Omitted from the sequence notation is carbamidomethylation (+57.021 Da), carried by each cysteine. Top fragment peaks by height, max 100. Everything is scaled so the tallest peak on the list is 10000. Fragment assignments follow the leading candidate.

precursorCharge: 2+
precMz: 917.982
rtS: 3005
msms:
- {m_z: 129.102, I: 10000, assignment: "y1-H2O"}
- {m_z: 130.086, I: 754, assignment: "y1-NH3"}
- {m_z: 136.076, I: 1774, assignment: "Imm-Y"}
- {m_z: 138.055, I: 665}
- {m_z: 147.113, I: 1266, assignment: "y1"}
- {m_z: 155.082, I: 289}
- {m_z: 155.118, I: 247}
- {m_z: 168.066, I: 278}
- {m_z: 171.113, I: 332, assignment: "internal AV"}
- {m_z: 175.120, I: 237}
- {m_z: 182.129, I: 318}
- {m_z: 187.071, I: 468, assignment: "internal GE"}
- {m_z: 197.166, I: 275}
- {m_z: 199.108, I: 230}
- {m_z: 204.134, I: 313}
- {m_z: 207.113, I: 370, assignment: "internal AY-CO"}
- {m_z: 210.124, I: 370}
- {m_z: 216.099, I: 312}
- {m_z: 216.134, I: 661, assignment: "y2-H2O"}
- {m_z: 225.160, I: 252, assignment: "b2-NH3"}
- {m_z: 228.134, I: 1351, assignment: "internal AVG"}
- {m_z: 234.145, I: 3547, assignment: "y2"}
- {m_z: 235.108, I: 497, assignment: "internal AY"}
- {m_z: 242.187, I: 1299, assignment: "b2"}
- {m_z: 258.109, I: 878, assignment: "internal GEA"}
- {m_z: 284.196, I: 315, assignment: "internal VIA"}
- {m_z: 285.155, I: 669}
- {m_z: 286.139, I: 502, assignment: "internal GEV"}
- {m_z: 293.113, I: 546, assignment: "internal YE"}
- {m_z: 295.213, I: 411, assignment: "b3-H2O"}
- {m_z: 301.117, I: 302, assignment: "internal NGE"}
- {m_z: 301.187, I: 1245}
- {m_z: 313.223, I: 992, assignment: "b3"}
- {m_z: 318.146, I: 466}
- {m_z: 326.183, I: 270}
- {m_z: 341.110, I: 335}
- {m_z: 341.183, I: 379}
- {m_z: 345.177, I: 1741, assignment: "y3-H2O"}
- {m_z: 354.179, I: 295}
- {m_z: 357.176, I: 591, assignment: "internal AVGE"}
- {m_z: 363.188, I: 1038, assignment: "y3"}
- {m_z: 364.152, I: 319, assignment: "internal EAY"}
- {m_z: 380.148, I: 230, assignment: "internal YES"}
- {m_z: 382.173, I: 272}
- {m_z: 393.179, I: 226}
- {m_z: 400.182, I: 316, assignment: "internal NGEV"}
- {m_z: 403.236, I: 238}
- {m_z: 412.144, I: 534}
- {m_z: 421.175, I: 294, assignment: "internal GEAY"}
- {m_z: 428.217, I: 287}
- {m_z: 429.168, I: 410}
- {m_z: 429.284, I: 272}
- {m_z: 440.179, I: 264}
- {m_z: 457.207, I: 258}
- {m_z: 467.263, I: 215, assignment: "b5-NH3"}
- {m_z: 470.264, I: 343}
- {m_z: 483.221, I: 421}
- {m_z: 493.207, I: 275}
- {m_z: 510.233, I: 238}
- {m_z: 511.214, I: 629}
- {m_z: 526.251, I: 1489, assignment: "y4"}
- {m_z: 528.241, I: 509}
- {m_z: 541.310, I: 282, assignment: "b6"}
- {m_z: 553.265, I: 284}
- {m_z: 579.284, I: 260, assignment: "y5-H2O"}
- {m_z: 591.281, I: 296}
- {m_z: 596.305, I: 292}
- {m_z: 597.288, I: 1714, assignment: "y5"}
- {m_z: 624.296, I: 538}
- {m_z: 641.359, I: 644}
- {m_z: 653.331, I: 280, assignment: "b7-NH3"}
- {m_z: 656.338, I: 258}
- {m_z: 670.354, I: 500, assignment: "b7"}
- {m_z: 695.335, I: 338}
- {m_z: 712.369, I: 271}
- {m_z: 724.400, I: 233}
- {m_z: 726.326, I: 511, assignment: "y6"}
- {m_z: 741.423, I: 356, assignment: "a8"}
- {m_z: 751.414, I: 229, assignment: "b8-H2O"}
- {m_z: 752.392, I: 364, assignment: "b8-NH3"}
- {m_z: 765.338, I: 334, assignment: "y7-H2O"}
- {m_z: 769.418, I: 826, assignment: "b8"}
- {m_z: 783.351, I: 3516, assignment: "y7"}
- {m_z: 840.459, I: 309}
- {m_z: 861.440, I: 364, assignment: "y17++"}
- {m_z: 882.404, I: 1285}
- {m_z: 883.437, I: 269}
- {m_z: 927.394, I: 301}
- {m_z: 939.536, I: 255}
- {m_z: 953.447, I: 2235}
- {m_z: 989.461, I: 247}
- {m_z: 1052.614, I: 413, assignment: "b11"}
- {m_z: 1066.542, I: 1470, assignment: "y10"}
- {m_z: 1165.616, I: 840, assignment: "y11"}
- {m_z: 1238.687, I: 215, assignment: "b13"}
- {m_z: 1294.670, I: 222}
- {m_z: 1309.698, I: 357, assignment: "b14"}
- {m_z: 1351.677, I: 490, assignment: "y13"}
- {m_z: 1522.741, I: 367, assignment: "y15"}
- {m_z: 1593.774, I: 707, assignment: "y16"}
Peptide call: LKAGNGEVIAVGEAYESK
Est. probability: 99%
Other possibilities: none
Chemical formula: C80H131N21O28 | Matched intensity: 70% | From protein: UPF0339 protein TDE_0826 (TDE_0826, Q73PH3) | Location: 19-36 | Order not shown by the fragments: G4-N5, I9-V11

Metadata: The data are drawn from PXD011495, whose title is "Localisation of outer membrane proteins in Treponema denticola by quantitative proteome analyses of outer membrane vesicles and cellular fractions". In terms of species, the sample is from Treponema denticola ATCC 35405. Sample conditions: strain: ATCC 35405. enzyme=trypsin. Tandem mass spectra were obtained on Q Exactive.